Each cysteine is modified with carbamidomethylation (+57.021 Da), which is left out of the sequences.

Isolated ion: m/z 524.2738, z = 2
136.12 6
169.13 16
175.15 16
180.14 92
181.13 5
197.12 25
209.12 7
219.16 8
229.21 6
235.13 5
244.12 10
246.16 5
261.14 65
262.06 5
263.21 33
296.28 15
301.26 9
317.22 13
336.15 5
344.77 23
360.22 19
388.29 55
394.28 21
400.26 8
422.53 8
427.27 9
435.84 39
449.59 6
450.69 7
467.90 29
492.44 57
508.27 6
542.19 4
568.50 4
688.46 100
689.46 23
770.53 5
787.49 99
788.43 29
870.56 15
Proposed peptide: LM(ox)VYHAAAR
Assignment confidence: high, 99%
Other contenders: none found
Monoisotopic mass: 1046.5331 Da | Share of listed intensity explained: 62% | Cleavages seen: 8 of 8 | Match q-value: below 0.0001 | Protein's organism: Mycolicibacterium smegmatis | Stretches of unproven order: none
Fragment ions:
175.15,y1
246.16,y2
317.22,y3
388.29,y4
263.21,y5²⁺
688.46,y6
344.77,y6²⁺
787.49,y7
394.28,y7²⁺
467.90,y8²⁺
261.14,b2
360.22,b3
229.21,y2-NH3
508.27,y5-NH3
770.53,y7-NH3
244.12,b2-NH3
136.12,immonium Y
689.46,y6 isotope
788.43,y7 isotope

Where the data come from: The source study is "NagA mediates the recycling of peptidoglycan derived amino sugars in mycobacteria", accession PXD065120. Derived from Mycolicibacterium smegmatis. Sample conditions: material: whole cells; medium: Middlebrook 7H9; time: mid-exponential phase (OD600 0.8); genotype: wild type. The digesting enzyme was trypsin. Instrument | Orbitrap Fusion. The fragment scans are low resolution (about ±0.5 m/z).